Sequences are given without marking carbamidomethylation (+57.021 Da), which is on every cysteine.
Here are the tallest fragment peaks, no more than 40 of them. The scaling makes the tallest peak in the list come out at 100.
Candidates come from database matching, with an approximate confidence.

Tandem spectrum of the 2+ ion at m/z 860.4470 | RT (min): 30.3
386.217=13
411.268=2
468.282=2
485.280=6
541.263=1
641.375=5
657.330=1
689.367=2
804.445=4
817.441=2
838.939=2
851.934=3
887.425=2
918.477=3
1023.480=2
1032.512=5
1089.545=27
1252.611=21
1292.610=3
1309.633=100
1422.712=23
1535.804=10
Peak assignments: 386.217 y3 +PNR | 485.280 y4 +V | 641.375 y6 +GV | 804.445 y7 +Y | 918.477 y8 +N | 1032.512 y9 +N | 1089.545 y10 +G | 1252.611 y11 +Y | 1309.633 y12 +G | 1422.712 y13 +I | 1535.804 y14 +L | 411.268 b4 | 468.282 b5 +G | 1292.610 y12-NH3 | 851.934 p-NH3^2
First choice: SPLIGYGNNYGVVPNR
Estimated probability: 99%
Runners-up: n/a
Modified residues: none; Theoretical neutral mass: 1718.8740 Da; Mass error: +3.2 ppm; Matched intensity: 95%; Neutral mass: 1718.879 Da; Stretches of unproven order: S1-P2, G11-V12, P14-R16

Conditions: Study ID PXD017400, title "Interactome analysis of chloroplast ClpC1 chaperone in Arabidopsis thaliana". This one is from Arabidopsis thaliana. Sample conditions: material: rosette leaf, StrepTactin affinity eluate. Enzymatic digestion was performed using trypsin. MS/MS acquired on Q Exactive.